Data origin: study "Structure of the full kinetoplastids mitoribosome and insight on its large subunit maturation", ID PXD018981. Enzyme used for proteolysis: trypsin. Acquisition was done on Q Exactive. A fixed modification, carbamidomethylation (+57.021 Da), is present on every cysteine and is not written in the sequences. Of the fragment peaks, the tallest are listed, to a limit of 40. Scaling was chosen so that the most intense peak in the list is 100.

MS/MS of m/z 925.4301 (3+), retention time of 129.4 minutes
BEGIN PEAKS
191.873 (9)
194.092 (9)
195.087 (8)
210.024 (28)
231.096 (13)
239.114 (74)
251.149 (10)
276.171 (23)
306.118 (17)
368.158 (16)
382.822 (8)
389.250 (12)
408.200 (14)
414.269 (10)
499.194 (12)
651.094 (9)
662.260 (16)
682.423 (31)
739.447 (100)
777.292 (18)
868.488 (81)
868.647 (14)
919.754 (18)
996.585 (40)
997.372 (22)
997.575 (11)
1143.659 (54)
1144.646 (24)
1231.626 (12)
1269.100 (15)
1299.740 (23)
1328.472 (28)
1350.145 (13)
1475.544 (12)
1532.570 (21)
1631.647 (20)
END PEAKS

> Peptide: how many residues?
It contains 24 residues.

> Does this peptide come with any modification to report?
No.

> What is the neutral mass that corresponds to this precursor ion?
Using (m/z − 1.00728) × 3, the mass is 2773.268 Da.

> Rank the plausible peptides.
1. HTEMYDGYTDDFGVFKEGPPVTLR	near certain

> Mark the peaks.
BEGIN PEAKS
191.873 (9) [unknown]
194.092 (9) [unknown]
195.087 (8) [unknown]
210.024 (28) [unknown]
231.096 (13) [TE internal]
239.114 (74) [b2]
251.149 (10) [unknown]
276.171 (23) [FK internal]
306.118 (17) [unknown]
368.158 (16) [b3]
382.822 (8) [unknown]
389.250 (12) [y3]
408.200 (14) [unknown]
414.269 (10) [unknown]
499.194 (12) [b4]
651.094 (9) [unknown]
662.260 (16) [b5]
682.423 (31) [y6]
739.447 (100) [y7]
777.292 (18) [b6]
868.488 (81) [y8]
868.647 (14) [unknown]
919.754 (18) [precursor-NH3^3]
996.585 (40) [y9]
997.372 (22) [b8]
997.575 (11) [unknown]
1143.659 (54) [y10]
1144.646 (24) [unknown]
1231.626 (12) [unknown]
1269.100 (15) [unknown]
1299.740 (23) [y12]
1328.472 (28) [b11]
1350.145 (13) [unknown]
1475.544 (12) [b12]
1532.570 (21) [b13]
1631.647 (20) [b14]
END PEAKS

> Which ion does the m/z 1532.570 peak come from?
The ion b13 gives the peak at m/z 1532.570; it corresponds to the first 13 residues (HTEMYDGYTDDFG), charge 1+.

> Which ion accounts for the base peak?
At m/z 739.447 the ion is y7, which denotes the last 7 residues (GPPVTLR), charge 1+.

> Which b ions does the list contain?
b2, b3, b4, b5, b6, b8, b11, b12, b13 and b14.

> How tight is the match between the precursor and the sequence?
The theoretical value, m/z 925.4304, yields a relative error of -0.3 ppm.